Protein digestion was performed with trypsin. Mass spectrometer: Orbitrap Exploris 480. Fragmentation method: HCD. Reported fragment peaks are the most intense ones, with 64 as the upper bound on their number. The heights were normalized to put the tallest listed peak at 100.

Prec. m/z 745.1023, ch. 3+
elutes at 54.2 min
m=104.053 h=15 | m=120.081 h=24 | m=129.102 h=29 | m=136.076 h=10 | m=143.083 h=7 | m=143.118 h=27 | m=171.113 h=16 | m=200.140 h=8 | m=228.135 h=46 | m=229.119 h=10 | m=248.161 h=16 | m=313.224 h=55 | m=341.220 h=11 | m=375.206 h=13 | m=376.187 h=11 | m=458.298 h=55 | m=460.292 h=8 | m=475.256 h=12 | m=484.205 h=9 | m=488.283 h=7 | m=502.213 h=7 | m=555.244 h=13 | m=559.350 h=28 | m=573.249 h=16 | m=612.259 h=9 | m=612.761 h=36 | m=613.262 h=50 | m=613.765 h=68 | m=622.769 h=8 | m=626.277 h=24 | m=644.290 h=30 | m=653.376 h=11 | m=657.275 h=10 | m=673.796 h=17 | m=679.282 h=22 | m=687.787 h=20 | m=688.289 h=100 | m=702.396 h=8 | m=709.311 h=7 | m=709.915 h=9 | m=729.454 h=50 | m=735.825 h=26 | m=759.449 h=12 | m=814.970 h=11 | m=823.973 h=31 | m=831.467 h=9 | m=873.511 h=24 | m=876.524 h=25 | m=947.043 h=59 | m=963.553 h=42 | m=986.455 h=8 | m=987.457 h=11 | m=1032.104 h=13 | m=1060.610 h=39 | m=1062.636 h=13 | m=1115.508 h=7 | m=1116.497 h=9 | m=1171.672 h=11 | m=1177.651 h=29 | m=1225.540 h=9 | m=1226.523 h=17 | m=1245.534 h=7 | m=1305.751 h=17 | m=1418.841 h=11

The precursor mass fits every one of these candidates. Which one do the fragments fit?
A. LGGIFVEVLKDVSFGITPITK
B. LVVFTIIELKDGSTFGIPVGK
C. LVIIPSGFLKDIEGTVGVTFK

Answer: A
The counts of b and y ions that match are 23 for A, 1 for B and 1 for C.

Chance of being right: 99%
Fragment matches: imm. F at 120.081; y1-H2O at 129.102; a2 at 143.118; b2 at 171.113; a3 at 200.140; b3 at 228.135; int VE at 229.119; y2 at 248.161; a4 at 313.224; b4 at 341.220; int GGIF at 375.206; int FVE at 376.187; y4 at 458.298; a5 at 460.292; int FVEV at 475.256; b5 at 488.283; y5 at 559.350; y12²⁺ at 653.376; y13²⁺ at 709.915; y7 at 729.454; y14²⁺ at 759.449; y15-H2O²⁺ at 814.970; y15²⁺ at 823.973; y16²⁺ at 873.511; y8 at 876.524; y17²⁺ at 947.043; y9 at 963.553; y19²⁺ at 1032.104; y20²⁺ at 1060.610; y10 at 1062.636; b11 at 1171.672; y11 at 1177.651; y12 at 1305.751; y13 at 1418.841